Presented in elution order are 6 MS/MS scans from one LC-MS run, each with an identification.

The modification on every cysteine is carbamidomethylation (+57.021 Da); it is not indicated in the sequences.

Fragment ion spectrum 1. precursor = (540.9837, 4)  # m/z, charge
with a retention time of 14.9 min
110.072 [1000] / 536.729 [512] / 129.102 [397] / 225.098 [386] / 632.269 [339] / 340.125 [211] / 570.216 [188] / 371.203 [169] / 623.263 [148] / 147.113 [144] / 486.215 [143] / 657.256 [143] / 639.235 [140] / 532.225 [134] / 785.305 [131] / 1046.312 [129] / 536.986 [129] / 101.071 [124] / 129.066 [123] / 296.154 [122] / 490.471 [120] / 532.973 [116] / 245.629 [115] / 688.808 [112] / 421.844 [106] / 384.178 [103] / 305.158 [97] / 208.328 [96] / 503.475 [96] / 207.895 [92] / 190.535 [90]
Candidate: DSHETSQLDDHSAETHSHK
Estimated confidence: 90%
Interpreted peaks:
110.072 [1000] = Imm-H / 536.729 [512] = parent-NH3++++ / 129.102 [397] = y1-H2O / 225.098 [386] = internal-SH / 632.269 [339] = y11++ / 340.125 [211] = b3 / 570.216 [188] = b5 / 371.203 [169] = y3 / 623.263 [148] = y11-H2O++ / 147.113 [144] = y1 / 486.215 [143] = ? / 657.256 [143] = b6 / 639.235 [140] = b6-H2O / 532.225 [134] = ? / 785.305 [131] = b7 / 1046.312 [129] = ? / 536.986 [129] = ? / 101.071 [124] = Imm-Q / 129.066 [123] = ? / 296.154 [122] = y5-H2O++ / 490.471 [120] = y17++++ / 532.973 [116] = ? / 245.629 [115] = y4-H2O++ / 688.808 [112] = y12++ / 421.844 [106] = y11+++ / 384.178 [103] = ? / 305.158 [97] = y5++ / 208.328 [96] = ? / 503.475 [96] = ? / 207.895 [92] = ? / 190.535 [90] = ?

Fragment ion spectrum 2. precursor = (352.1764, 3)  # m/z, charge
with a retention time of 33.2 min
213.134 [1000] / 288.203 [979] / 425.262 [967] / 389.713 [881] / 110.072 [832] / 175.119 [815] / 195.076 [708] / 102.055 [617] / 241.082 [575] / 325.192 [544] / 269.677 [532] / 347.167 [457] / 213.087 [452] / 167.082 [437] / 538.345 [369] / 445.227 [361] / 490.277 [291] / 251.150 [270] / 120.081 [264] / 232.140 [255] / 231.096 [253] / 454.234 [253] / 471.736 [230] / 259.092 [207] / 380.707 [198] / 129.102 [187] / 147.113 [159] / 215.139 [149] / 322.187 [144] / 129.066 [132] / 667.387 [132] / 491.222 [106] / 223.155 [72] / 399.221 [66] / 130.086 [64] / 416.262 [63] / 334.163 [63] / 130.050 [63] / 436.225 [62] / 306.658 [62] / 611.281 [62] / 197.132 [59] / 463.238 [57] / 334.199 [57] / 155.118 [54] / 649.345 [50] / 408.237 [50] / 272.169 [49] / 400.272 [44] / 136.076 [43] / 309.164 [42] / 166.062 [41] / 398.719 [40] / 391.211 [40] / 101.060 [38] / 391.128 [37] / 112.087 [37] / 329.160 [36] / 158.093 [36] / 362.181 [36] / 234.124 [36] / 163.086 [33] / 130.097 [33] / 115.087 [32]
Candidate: EEEEIHIR
Estimated confidence: 99%
Interpreted peaks:
213.134 [1000] = y3++ / 288.203 [979] = y2 / 425.262 [967] = y3 / 389.713 [881] = y6-H2O++ / 110.072 [832] = Imm-H / 175.119 [815] = y1 / 195.076 [708] = ? / 102.055 [617] = a1 / 241.082 [575] = b2-H2O / 325.192 [544] = y5-H2O++ / 269.677 [532] = y4++ / 347.167 [457] = ? / 213.087 [452] = ? / 167.082 [437] = ? / 538.345 [369] = y4 / 445.227 [361] = ? / 490.277 [291] = ? / 251.150 [270] = internal-IH / 120.081 [264] = ? / 232.140 [255] = ? / 231.096 [253] = a2 / 454.234 [253] = y7-H2O++ / 471.736 [230] = ? / 259.092 [207] = b2 / 380.707 [198] = ? / 129.102 [187] = ? / 147.113 [159] = ? / 215.139 [149] = ? / 322.187 [144] = ? / 129.066 [132] = ? / 667.387 [132] = y5 / 491.222 [106] = ? / 223.155 [72] = internal-IH-CO / 399.221 [66] = ? / 130.086 [64] = ? / 416.262 [63] = ? / 334.163 [63] = ? / 130.050 [63] = ? / 436.225 [62] = ? / 306.658 [62] = ? / 611.281 [62] = ? / 197.132 [59] = ? / 463.238 [57] = y7++ / 334.199 [57] = y5++ / 155.118 [54] = ? / 649.345 [50] = ? / 408.237 [50] = y3-NH3 / 272.169 [49] = ? / 400.272 [44] = ? / 136.076 [43] = ? / 309.164 [42] = y7+++ / 166.062 [41] = ? / 398.719 [40] = y6++ / 391.211 [40] = ? / 101.060 [38] = ? / 391.128 [37] = ? / 112.087 [37] = Imm-R-NH3 / 329.160 [36] = ? / 158.093 [36] = y1-NH3 / 362.181 [36] = ? / 234.124 [36] = ? / 163.086 [33] = ? / 130.097 [33] = ? / 115.087 [32] = ?

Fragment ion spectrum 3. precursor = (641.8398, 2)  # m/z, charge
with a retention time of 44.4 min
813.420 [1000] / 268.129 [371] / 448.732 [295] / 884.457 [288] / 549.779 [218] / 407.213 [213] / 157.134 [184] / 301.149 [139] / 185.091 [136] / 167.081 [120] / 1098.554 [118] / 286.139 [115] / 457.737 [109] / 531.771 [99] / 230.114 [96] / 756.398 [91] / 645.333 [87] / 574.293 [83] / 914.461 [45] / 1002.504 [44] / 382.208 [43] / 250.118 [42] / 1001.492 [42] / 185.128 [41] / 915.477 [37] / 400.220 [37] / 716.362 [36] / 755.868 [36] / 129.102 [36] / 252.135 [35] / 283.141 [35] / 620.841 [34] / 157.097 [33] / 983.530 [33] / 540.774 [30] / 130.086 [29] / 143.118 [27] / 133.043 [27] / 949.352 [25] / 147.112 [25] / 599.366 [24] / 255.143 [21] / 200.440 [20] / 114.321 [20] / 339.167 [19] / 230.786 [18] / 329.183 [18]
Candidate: ALPSTPAASSQPR
Estimated confidence: 99%
Interpreted peaks:
813.420 [1000] = y8 / 268.129 [371] = internal-PST-H2O / 448.732 [295] = y9-H2O++ / 884.457 [288] = ? / 549.779 [218] = y11++ / 407.213 [213] = y8++ / 157.134 [184] = a2 / 301.149 [139] = ? / 185.091 [136] = internal-PS / 167.081 [120] = internal-PS-H2O / 1098.554 [118] = y11 / 286.139 [115] = internal-PST / 457.737 [109] = y9++ / 531.771 [99] = ? / 230.114 [96] = internal-AAS / 756.398 [91] = ? / 645.333 [87] = y6 / 574.293 [83] = y5 / 914.461 [45] = y9 / 1002.504 [44] = y10 isotope / 382.208 [43] = ? / 250.118 [42] = ? / 1001.492 [42] = y10 / 185.128 [41] = b2 / 915.477 [37] = ? / 400.220 [37] = ? / 716.362 [36] = y7 / 755.868 [36] = ? / 129.102 [36] = ? / 252.135 [35] = ? / 283.141 [35] = ? / 620.841 [34] = ? / 157.097 [33] = internal-PS-CO / 983.530 [33] = ? / 540.774 [30] = y11-H2O++ / 130.086 [29] = ? / 143.118 [27] = ? / 133.043 [27] = ? / 949.352 [25] = ? / 147.112 [25] = ? / 599.366 [24] = ? / 255.143 [21] = y2-NH3 / 200.440 [20] = ? / 114.321 [20] = ? / 339.167 [19] = ? / 230.786 [18] = ? / 329.183 [18] = ?

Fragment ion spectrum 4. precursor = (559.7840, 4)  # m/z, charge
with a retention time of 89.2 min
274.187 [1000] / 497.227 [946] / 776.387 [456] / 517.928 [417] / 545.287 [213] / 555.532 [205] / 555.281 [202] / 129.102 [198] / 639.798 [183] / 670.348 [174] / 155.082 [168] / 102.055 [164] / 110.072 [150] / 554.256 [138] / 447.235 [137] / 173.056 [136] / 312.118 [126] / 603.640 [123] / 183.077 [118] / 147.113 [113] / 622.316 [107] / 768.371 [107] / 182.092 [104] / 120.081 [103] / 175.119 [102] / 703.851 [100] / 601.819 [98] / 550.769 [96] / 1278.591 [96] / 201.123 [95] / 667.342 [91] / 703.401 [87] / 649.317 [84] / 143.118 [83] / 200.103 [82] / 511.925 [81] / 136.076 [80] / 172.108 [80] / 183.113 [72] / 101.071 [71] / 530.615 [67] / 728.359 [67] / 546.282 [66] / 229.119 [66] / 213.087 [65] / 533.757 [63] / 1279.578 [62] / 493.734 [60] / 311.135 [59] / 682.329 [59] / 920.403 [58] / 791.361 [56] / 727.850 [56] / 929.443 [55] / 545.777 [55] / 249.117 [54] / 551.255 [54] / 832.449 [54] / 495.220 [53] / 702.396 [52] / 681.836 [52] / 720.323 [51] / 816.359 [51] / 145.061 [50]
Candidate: QAEVSGIPDHLTSCVRPDVR
Estimated confidence: 90%
Interpreted peaks:
274.187 [1000] = y2 / 497.227 [946] = ? / 776.387 [456] = y13++ / 517.928 [417] = y13+++ / 545.287 [213] = ? / 555.532 [205] = parent-NH3++++ / 555.281 [202] = parent-H2O++++ / 129.102 [198] = ? / 639.798 [183] = ? / 670.348 [174] = y11++ / 155.082 [168] = ? / 102.055 [164] = Imm-E / 110.072 [150] = Imm-H / 554.256 [138] = b6-H2O / 447.235 [137] = y11+++ / 173.056 [136] = ? / 312.118 [126] = b3-NH3 / 603.640 [123] = y16+++ / 183.077 [118] = b2-NH3 / 147.113 [113] = ? / 622.316 [107] = ? / 768.371 [107] = ? / 182.092 [104] = b2-H2O / 120.081 [103] = ? / 175.119 [102] = y1 / 703.851 [100] = ? / 601.819 [98] = y10++ / 550.769 [96] = ? / 1278.591 [96] = ? / 201.123 [95] = internal-EV-CO / 667.342 [91] = b7-H2O / 703.401 [87] = ? / 649.317 [84] = ? / 143.118 [83] = ? / 200.103 [82] = b2 / 511.925 [81] = ? / 136.076 [80] = ? / 172.108 [80] = a2 / 183.113 [72] = ? / 101.071 [71] = a1 / 530.615 [67] = ? / 728.359 [67] = ? / 546.282 [66] = ? / 229.119 [66] = internal-EV / 213.087 [65] = internal-PD / 533.757 [63] = ? / 1279.578 [62] = ? / 493.734 [60] = ? / 311.135 [59] = b3-H2O / 682.329 [59] = ? / 920.403 [58] = ? / 791.361 [56] = ? / 727.850 [56] = ? / 929.443 [55] = ? / 545.777 [55] = ? / 249.117 [54] = ? / 551.255 [54] = ? / 832.449 [54] = ? / 495.220 [53] = ? / 702.396 [52] = ? / 681.836 [52] = ? / 720.323 [51] = ? / 816.359 [51] = ? / 145.061 [50] = internal-SG

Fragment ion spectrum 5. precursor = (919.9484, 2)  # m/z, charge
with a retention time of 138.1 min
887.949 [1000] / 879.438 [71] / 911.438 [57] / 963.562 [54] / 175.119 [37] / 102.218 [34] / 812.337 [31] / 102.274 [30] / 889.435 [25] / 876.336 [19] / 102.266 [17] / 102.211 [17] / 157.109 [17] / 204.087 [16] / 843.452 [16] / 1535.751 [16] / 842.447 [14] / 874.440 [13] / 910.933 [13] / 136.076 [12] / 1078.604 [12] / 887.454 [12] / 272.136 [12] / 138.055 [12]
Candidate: RM[Oxidation]PCAEDYLSVVLNR
Estimated confidence: 90%
Interpreted peaks:
887.949 [1000] = parent-CH4SO++ / 879.438 [71] = ? / 911.438 [57] = parent-NH3++ / 963.562 [54] = y8 / 175.119 [37] = y1 / 102.218 [34] = ? / 812.337 [31] = b7-CH4SO / 102.274 [30] = ? / 889.435 [25] = ? / 876.336 [19] = b7 / 102.266 [17] = ? / 102.211 [17] = ? / 157.109 [17] = y1-H2O / 204.087 [16] = ? / 843.452 [16] = ? / 1535.751 [16] = y13 / 842.447 [14] = ? / 874.440 [13] = ? / 910.933 [13] = ? / 136.076 [12] = Imm-Y / 1078.604 [12] = ? / 887.454 [12] = ? / 272.136 [12] = y2-NH3 / 138.055 [12] = ?

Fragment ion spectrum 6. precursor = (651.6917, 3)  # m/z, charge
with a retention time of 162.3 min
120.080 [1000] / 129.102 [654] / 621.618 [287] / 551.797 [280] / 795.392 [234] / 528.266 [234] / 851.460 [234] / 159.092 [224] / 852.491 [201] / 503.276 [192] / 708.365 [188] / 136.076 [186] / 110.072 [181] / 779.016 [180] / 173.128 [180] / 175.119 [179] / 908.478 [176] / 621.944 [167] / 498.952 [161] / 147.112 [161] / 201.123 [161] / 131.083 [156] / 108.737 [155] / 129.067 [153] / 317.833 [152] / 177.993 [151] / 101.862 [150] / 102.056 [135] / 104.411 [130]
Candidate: SLTIHWLPPLSGVVYDR
Estimated confidence: 90%
Interpreted peaks:
120.080 [1000] = ? / 129.102 [654] = ? / 621.618 [287] = ? / 551.797 [280] = y10++ / 795.392 [234] = y7 / 528.266 [234] = ? / 851.460 [234] = ? / 159.092 [224] = Imm-W / 852.491 [201] = ? / 503.276 [192] = y9++ / 708.365 [188] = y6 / 136.076 [186] = Imm-Y / 110.072 [181] = Imm-H / 779.016 [180] = ? / 173.128 [180] = a2 / 175.119 [179] = y1 / 908.478 [176] = y8 / 621.944 [167] = ? / 498.952 [161] = ? / 147.112 [161] = ? / 201.123 [161] = b2 / 131.083 [156] = ? / 108.737 [155] = ? / 129.067 [153] = ? / 317.833 [152] = ? / 177.993 [151] = ? / 101.862 [150] = ? / 102.056 [135] = ? / 104.411 [130] = ?

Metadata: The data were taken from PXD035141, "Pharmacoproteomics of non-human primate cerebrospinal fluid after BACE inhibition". The biological material was derived from Macaca mulatta. CSF (50 µL) digested with LysC and trypsin by FASP, desalted on C18 STAGE tips. 1 µg peptides on EASY-nLC 1000, 50 cm C18 column, 270 min gradient, Q Exactive, top 10 fragmentation, label-free quantification. The sample: material: cerebrospinal fluid. Protease used: trypsin. Fragment spectra were generated by HCD and measured on Q Exactive.